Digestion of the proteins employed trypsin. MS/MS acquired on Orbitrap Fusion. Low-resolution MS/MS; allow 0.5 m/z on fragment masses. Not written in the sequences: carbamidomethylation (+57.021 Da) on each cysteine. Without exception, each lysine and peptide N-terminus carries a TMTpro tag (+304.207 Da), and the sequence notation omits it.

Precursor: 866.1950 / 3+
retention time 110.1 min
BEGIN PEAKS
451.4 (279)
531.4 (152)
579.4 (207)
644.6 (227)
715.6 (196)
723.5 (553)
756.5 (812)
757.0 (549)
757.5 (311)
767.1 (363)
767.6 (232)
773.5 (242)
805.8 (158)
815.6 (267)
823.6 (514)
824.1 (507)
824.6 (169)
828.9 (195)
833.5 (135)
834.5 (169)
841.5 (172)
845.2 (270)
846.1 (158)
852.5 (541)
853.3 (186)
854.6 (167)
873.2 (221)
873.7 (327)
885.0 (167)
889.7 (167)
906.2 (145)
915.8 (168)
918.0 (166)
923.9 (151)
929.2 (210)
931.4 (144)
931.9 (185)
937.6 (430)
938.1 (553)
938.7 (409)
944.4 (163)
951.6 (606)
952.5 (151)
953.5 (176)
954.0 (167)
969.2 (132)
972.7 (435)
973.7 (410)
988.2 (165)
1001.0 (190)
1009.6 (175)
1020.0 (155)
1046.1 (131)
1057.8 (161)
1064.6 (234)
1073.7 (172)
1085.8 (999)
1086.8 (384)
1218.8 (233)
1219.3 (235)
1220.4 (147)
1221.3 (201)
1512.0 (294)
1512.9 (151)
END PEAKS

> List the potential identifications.
#1 LLLASLGIPVNHLVEGSQK (confidence 0.99)

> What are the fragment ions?
| m/z | ion |
|---|---|
| 1085.8 | b8 |
| 756.5 | y11++ |
| 951.6 | y6 |
| 723.5 | y4 |
| 852.5 | y5 |
| 823.6 | b13++ |
| 972.7 | b7 |
| 937.6 | b15++ |
| 1086.8 | b8 iso1 |
| 767.1 | b12++ |
| 1512.0 | y11 |
| 451.4 | y1 |
| 1064.6 | y7 |
| 644.6 | b3 |
| 873.2 | b14++ |
| 579.4 | y2 |
| 715.6 | b4 |
| 853.3 | y5 iso1 |
| 1009.6 | b17++ |
| 841.5 | y13++ |
| 1073.7 | b18++ |
| 834.5 | y5-H2O |
| 1057.8 | a8 |
| 531.4 | b2 |
| 1512.9 | y11 iso1 |
| 952.5 | y6 iso1 |

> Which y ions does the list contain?
y1, y2, y4, y5, y6, y7, y11 and y13.